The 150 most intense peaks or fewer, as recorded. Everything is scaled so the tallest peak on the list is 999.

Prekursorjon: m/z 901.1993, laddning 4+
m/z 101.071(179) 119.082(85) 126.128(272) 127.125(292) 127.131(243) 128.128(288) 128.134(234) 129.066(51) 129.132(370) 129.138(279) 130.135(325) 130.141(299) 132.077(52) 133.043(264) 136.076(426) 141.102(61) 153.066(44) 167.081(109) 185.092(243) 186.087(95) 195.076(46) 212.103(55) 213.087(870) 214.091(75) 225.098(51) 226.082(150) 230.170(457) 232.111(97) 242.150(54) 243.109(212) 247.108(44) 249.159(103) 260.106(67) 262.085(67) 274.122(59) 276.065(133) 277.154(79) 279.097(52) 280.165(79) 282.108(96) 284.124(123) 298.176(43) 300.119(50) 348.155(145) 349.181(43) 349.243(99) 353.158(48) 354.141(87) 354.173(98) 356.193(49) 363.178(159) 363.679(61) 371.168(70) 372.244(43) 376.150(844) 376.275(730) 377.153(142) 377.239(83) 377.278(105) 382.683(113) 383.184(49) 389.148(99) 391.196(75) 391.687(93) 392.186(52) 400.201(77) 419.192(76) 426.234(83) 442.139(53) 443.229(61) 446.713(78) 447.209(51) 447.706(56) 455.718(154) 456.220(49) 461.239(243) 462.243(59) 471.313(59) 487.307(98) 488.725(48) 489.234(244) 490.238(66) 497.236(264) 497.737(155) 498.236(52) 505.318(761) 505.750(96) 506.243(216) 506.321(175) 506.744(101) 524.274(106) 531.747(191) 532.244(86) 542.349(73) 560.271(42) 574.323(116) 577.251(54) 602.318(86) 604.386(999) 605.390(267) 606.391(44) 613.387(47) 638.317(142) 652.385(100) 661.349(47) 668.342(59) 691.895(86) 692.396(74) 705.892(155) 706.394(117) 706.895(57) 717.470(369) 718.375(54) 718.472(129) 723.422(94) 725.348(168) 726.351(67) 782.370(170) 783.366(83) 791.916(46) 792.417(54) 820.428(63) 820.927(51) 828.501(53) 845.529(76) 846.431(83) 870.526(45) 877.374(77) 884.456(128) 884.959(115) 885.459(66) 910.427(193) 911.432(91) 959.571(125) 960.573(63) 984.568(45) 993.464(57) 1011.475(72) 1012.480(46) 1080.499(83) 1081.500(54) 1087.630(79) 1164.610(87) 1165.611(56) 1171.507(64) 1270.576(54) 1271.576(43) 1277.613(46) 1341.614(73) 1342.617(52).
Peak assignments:
- 376.275: y(1) +K[+229.1629]
- 505.318: y(2) +E
- 604.386: y(3) +V
- 717.470: y(4) +I
- 845.529: y(5) +Q
- 959.571: y(6) +N
- 1087.630: y(7) +Q
- 377.239: b(1) +[+229.1629]-F
- 524.274: b(2) +M[+15.9949]
- 638.317: b(3) +N
- 725.348: b(4) +S
- 782.370: b(5) +G
- 910.427: b(6) +Q
- 1011.475: b(7) +T
- 1171.507: b(8) +C[+57.0215]
- 1270.576: b(9) +V
- 1341.614: b(10) +A
- 487.307: y(2)-H2O
- 828.501: y(5)-NH3
- 661.349: b(4)-CH4SO
- 718.375: b(5)-CH4SO
- 846.431: b(6)-CH4SO
- 993.464: b(7)-H2O
- 1277.613: b(10)-CH4SO
- 349.243: a(1)
- 280.165: int(PSI-H2O)
- 282.108: int(DPS-H2O)
- 284.124: int(APD)
- 298.176: int(PSI)
- 300.119: int(DPS)
- 356.193: int(IQN)
- 371.168: int(QNQ)
- 376.150: int(PDY)
- 389.148: int(LC[+57.0215]D)
- 426.234: int(PSIQ)
- 489.234: int(PDYI)
- 602.318: int(PDYIL)
- 101.071: imm Q
- 133.043: imm C(cam)
- 136.076: imm Y
- 230.170: intact tag
- 126.128: tag reporter
- 127.125: tag reporter
- 127.131: tag reporter
- 128.128: tag reporter
- 128.134: tag reporter
- 129.132: tag reporter
- 129.138: tag reporter
- 130.135: tag reporter
- 130.141: tag reporter
- 377.153: int(PDY) isotope
- 377.278: y(1) isotope
- 490.238: int(PDYI) isotope
- 506.321: y(2) isotope
- 605.390: y(3) isotope
- 606.391: y(3) 2nd isotope
- 718.472: y(4) isotope
- 726.351: b(4) isotope
- 783.366: b(5) isotope
- 911.432: b(6) isotope
- 960.573: y(6) isotope
- 1012.480: b(7) isotope
- 1271.576: b(9) isotope
- 1342.617: b(10) isotope
Match: [+229.1629]-FM[+15.9949]NSGQTC[+57.0215]VAPDYILC[+57.0215]DPSIQNQIVEK[+229.1629]
Posterior probability: 0.99
Alternative assignments: nothing close
Modified residues: a TMT 6/10/11-plex tag on the N-terminus, oxidation on M2, carbamidomethylation on C8, carbamidomethylation on C16 and a TMT 6/10/11-plex tag on K27 | Chemical formula: C150[13C]8H251N37[15N]2O50S3 | Theoretical neutral mass: 3600.7668 Da | Precursor mass error: +0.4 ppm | Explained intensity: 59% | Protein match: Aldehyde dehydrogenase, dimeric NADP-preferring (ALDH3A1, P30838) | Species: Homo sapiens | Precursor neutral mass: 3600.768 Da | Order not shown by the fragments: P11-I20

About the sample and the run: The analysed material came from Homo sapiens. Cross-sectional case-control study comparing the corneal stroma proteome of eyes with low versus high myopia, using lenticules removed during small incision lenticule extraction surgery. Nine eyes per group were pooled into three mixtures per group, labelled with TMT and analysed together in one multiplex split into fractions; key proteins were validated by PRM. Experimental condition: run type: fraction series; material: corneal stroma tissue (surgical lenticule); clinical group: myopia; tmt channels: low myopia (3 pools) and high myopia (3 pools); fraction: fraction 8. Peptides were produced with trypsin as the protease. MS/MS on Q Exactive, fragmentation by HCD.